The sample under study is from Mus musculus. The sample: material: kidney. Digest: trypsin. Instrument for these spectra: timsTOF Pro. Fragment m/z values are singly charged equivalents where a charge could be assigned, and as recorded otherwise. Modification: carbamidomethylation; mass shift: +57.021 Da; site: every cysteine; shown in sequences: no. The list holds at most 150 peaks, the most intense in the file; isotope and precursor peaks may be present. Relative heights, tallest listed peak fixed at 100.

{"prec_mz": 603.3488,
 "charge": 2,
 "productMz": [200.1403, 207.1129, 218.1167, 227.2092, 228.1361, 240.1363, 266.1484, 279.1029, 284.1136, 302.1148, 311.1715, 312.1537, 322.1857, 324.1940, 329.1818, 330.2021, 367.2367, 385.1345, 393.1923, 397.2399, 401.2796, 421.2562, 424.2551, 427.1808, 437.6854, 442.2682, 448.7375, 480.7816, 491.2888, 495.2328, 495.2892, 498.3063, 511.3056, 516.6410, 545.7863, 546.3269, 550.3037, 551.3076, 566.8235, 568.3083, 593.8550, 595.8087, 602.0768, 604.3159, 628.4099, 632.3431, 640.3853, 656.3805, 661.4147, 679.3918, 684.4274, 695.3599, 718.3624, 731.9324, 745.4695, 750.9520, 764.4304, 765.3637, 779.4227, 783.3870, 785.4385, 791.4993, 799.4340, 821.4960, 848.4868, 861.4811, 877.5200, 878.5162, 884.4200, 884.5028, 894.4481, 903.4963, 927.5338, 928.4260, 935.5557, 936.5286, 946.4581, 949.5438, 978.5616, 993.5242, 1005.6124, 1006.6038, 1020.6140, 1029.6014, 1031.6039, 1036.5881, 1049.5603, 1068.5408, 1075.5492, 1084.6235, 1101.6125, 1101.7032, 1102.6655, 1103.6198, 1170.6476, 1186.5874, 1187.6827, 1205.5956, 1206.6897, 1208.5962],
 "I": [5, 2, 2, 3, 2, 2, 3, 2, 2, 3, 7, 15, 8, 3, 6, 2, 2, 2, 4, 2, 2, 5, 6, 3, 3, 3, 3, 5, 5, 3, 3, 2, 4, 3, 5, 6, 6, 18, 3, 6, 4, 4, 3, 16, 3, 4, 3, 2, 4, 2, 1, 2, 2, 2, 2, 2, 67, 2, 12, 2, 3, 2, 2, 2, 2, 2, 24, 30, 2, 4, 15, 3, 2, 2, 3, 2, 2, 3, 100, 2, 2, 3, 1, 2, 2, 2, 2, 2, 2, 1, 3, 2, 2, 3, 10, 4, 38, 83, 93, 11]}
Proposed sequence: NLTLK(+86.04)EVFR, 90%
Mods: hydroxyisobutyrylation on K5
Error: +1.2 ppm
Explained intensity: 35%
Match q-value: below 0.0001
Protein match: Guanine deaminase (Gda, Q9R111)
Protein positions: 362-370
Organism: Mus musculus
Order taken from the database: F8-R9
Annotation: 200.1403 [a(2)] | 228.1361 [b(2)] | 311.1715 [b(3)-H2O] | 312.1537 [b(3)-NH3] | 322.1857 [y(2)] | 329.1818 [b(3)] | 421.2562 [y(3)] | 424.2551 [b(4)-H2O] | 442.2682 [b(4)] | 480.7816 [y(7)-H2O(2+)] | 546.3269 [y(8)(2+)] | 550.3037 [y(4)] | 764.4304 [y(5)] | 785.4385 [b(6)] | 877.5200 [y(6)] | 884.5028 [b(7)] | 978.5616 [y(7)]